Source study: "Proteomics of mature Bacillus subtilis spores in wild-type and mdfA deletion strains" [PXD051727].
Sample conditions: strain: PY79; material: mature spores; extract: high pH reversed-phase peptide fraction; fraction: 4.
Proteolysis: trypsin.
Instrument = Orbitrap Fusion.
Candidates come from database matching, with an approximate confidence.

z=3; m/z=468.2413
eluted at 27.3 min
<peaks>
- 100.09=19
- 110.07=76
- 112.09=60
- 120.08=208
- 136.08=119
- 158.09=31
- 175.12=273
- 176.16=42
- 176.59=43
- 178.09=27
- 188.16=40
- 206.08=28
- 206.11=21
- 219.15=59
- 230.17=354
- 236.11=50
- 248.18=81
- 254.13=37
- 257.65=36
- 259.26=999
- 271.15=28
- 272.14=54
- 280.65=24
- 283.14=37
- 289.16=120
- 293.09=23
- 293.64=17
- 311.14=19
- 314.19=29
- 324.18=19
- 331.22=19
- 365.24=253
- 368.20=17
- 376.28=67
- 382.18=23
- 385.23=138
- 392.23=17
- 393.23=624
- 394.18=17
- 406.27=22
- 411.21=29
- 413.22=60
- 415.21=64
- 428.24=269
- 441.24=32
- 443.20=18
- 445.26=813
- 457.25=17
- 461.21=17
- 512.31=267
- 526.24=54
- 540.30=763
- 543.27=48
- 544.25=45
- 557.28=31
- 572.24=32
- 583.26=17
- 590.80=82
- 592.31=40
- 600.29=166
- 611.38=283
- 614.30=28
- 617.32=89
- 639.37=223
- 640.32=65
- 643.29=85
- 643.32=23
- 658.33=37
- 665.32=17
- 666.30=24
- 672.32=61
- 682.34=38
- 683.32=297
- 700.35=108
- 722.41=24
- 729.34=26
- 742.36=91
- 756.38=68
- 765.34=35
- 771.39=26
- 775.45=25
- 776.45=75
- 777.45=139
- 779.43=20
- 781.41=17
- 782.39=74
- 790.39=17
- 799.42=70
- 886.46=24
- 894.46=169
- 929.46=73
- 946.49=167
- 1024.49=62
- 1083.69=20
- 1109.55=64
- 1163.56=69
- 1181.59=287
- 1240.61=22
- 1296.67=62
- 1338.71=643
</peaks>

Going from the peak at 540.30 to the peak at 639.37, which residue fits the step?
Measured gap 99.07 versus residue mass 99.07: a match to valine (V).

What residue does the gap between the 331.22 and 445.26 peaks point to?
The step is 114.04; asparagine (N) has residue mass 114.04 and matches it.

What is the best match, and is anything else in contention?
(+229.16)-YFVM(+15.99)GDNRR (prob. 99%)

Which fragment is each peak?
112.09 R-NH3 immonium
120.08 F immonium
136.08 Y immonium
158.09 y1-NH3
175.12 y1
230.17 intact tag
271.15 internal-NR
272.14 y4-NH3++
280.65 y4++
314.19 y2-NH3
331.22 y2
365.24 a1
393.23 b1
428.24 y3-NH3
443.20 internal-GDNR
445.26 y3
512.31 a2
540.30 b2
543.27 y4-NH3
600.29 y5-NH3
611.38 a3
617.32 y5
639.37 b3
700.35 y6-CH4SO
722.41 b4-CH4SO
779.43 b5-CH4SO
799.42 y7-CH4SO
894.46 b6-CH4SO
946.49 y8-CH4SO

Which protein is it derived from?
Signal peptidase I S (sipS, P28628), residues 141 to 149.

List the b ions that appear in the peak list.
b1, b2 and b3.